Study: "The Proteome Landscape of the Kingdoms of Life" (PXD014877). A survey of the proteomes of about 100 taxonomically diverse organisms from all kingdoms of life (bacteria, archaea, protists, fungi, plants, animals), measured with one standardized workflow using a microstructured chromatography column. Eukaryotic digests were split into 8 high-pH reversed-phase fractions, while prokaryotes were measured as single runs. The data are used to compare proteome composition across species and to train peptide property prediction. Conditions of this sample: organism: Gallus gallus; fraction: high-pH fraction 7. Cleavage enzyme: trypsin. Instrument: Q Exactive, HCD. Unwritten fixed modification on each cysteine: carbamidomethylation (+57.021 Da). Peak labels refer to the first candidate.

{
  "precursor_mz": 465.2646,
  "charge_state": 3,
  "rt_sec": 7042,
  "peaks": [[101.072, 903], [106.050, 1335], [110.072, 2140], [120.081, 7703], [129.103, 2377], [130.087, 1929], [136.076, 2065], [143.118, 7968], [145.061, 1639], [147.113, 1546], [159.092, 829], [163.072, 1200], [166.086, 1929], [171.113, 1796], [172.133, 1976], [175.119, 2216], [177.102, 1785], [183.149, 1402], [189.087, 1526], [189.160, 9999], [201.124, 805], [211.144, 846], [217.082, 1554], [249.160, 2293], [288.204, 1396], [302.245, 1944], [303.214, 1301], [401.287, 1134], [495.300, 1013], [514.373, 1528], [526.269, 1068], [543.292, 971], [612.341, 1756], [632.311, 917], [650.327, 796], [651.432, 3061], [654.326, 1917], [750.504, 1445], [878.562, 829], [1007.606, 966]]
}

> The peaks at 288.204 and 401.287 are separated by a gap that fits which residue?
The gap comes to 113.083. The residue that fits is leucine or isoleucine (L/I), residue mass 113.084.

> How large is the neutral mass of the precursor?
Neutral mass = 3 × (m/z − 1.00728) = 1392.772 Da.

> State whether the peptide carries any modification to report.
No reportable modification.

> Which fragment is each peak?
y(1) 175.119
y(2) 288.204
y(3) 401.287
y(4) 514.373
y(5) 651.432
y(6) 750.504
y(7) 878.562
y(8) 1007.606
y(10)(2+) 612.341
b(2) 171.113
y(8)-18(2+) 495.300
a(2) 143.118
Imm-Q 101.072
Imm-H 110.072

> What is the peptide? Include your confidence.
GLSEEQVHLLLR
Conf.: 0.99

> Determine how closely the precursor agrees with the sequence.
Referenced to the computed m/z of 465.2648, the error is -0.4 ppm.

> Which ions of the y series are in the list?
y1, y2, y3, y4, y5, y6, y7, y8 and y10.

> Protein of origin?
ARFGEF family member 3 (ARFGEF3, A0A8V0XLZ8, Gallus gallus), residues 486 to 497.